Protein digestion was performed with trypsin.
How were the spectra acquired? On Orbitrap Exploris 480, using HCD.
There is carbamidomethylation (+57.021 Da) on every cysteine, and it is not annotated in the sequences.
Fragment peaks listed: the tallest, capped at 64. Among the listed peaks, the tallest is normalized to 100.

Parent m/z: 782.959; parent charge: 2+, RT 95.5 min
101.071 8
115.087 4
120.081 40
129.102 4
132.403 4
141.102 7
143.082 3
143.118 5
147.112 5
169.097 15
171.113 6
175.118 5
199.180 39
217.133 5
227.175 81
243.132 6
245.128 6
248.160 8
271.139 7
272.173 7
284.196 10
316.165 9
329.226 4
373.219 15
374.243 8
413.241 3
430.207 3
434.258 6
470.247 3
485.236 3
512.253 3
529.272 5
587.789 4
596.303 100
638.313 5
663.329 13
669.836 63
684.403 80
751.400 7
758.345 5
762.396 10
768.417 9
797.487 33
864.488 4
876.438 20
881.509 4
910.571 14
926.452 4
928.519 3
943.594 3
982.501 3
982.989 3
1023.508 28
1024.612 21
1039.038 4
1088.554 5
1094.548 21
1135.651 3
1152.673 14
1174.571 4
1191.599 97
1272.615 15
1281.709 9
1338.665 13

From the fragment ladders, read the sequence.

Taking the precursor at m/z 782.959 with its charge of 2+, we get a neutral mass of 1563.903 Da.

The y series is read from the C-terminus and starts from water plus a proton (19.018):
y1 175.118: +156.100 = R
y2 272.173: +97.055 = P
y3 373.219: +101.046 = T
y 684.403: +311.184 = a gap, left open
y 797.487: +113.084 = L/I
y 910.571: +113.084 = L/I
y 1024.612: +114.041 = N
y 1152.673: +128.061 = Q
y 1281.709: +129.036 = E
Delta (MH+ - last y): 283.20 = a gap, left open

Here is the b series, read from the N-terminus and starting from a proton (1.007):
b2 171.113: +170.106 = possibly A + V, or G + L/I
b3 284.196: +113.083 = L/I
b4 413.241: +129.045 = E
b 768.417: +355.176 = a gap, left open
b 881.509: +113.092 = L/I

Combined: {170.106}LEQNLL{311.184}TPR. These steps give only the mass of each gap. Read L as L or I.

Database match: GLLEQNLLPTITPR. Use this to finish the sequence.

170.106: GL, 170.106 by calculation
311.184: PTI, 311.185 by calculation
The whole peptide comes to 1563.898 Da, against 1563.903 measured.

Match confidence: high, 99%
Ions assigned: 101.071 [Imm-Q], 143.118 [a2], 171.113 [b2], 175.118 [y1], 272.173 [y2], 284.196 [b3], 373.219 [y3], 413.241 [b4], 485.236 [LEQN internal], 638.313 [b6-NH3], 684.403 [y6], 751.400 [b7-NH3], 768.417 [b7], 797.487 [y7], 864.488 [b8-NH3], 881.509 [b8], 910.571 [y8], 1024.612 [y9], 1135.651 [y10-NH3], 1152.673 [y10], 1281.709 [y11]